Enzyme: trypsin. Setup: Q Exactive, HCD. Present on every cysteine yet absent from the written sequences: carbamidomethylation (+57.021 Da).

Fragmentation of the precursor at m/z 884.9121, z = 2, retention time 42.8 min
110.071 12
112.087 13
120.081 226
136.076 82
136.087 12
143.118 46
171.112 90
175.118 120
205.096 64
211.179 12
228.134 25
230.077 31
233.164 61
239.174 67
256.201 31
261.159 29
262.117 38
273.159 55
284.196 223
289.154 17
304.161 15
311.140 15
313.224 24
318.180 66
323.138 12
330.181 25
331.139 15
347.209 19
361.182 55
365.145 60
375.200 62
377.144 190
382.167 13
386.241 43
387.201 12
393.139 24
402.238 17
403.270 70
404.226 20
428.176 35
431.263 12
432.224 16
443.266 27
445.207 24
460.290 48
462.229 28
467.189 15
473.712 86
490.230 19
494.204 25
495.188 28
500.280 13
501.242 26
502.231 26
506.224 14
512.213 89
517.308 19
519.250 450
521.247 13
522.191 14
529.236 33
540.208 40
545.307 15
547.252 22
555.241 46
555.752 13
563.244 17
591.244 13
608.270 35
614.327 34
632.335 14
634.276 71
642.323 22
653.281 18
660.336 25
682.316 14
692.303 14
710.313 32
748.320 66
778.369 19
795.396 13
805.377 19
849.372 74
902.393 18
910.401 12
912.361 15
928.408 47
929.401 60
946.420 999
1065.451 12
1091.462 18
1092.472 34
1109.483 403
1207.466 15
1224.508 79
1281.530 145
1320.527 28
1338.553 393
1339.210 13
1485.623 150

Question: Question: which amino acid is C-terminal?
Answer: R, arginine.

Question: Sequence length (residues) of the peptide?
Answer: The peptide is 17 residues long.

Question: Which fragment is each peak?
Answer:
y1 175.118
y2 304.161
y3 361.182
y4 462.229
y5 519.250
y6 634.276
y7 748.320
y8 849.372
y9 946.420
y9++ 473.712
y10 1109.483
y10++ 555.241
y11 1224.508
y12 1281.530
y13 1338.553
y14 1485.623
b2 171.112
b3 284.196
b4 431.263
b6 545.307
b7 660.336
y4-NH3 445.207
y5-H2O 501.242
y9-H2O 928.408
y9-NH3 929.401
b7-H2O 642.323
a2 143.118
a3 256.201
a4 403.270
a7 632.335
int FG 205.096
int ND 230.077
int IF-CO 233.164
int IF 261.159
int FGG 262.117
int GIF 318.180
int GIFG 375.200
int FGGD 377.144
int GGDY 393.139
int PTND 428.176
imm R-NH3 112.087
imm F 120.081
imm Y 136.076

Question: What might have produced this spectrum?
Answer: {"LGIFGGDYPTNDGTGER": "99%"}

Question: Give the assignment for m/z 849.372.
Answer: The signal at m/z 849.372 is annotated y8: the last 8 residues (TNDGTGER), charge 1+.

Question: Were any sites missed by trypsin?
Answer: Zero.

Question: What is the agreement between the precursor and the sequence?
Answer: Taking 884.9105 as the calculated m/z, the error equals +1.8 ppm.